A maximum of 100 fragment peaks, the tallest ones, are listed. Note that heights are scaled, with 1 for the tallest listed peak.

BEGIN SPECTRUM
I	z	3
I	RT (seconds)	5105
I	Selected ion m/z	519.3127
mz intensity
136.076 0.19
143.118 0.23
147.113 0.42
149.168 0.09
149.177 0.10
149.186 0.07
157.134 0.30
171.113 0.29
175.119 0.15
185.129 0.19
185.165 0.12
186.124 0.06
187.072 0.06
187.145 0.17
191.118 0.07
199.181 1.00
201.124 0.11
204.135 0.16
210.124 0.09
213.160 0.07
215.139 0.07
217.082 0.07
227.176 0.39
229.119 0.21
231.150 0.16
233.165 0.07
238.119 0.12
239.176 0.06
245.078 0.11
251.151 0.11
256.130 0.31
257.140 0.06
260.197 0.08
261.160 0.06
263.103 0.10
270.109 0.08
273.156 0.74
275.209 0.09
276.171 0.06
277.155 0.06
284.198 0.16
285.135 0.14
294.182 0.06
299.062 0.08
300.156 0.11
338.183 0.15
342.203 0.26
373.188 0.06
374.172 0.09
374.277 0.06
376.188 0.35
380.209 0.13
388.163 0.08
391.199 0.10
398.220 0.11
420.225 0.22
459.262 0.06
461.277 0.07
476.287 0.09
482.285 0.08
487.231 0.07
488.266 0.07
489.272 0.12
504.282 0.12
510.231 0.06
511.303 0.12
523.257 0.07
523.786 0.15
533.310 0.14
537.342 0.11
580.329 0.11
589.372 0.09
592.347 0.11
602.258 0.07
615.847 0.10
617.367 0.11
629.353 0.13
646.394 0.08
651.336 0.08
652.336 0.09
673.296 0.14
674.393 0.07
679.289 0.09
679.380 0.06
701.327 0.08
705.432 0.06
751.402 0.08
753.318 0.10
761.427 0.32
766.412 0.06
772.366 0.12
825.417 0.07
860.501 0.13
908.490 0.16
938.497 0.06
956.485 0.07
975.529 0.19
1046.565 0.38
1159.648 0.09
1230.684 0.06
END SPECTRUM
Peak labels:
147.113,y1 +K
275.209,y2 +K
374.277,y3 +V
537.342,y4 +Y
674.393,y5 +H
761.427,y6 +S
860.501,y7 +V
975.529,y8 +D
488.266,y8^2+
1046.565,y9 +A
523.786,y9^2+
1159.648,y10 +I
580.329,y10^2+
1230.684,y11 +A
615.847,y11^2+
227.176,b2 +LI
199.181,a2
284.198,int IVA
300.156,int IAD
388.163,int SHY
487.231,int VSHY
136.076,Imm-Y
Interpretation: LIVAIADVSHYVKK (prob. 99%)
Molecular formula: C73H122N18O19; Monoisotopic mass: 1554.9134 Da; Explained intensity: 32%; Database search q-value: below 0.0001; Taxon: Fusobacterium nucleatum; Measured neutral mass: 1554.916 Da; Residues whose order the peaks leave open: none

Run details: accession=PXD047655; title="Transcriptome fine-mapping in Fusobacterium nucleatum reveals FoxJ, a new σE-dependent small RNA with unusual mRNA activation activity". Organism: Fusobacterium nucleatum subsp. nucleatum ATCC 23726. The sample: strain: ATCC 23726; material: cells; genome: NZ_CP028109.1. Digestion was done with trypsin. MS2 spectra: HCD, acquired on Orbitrap Fusion.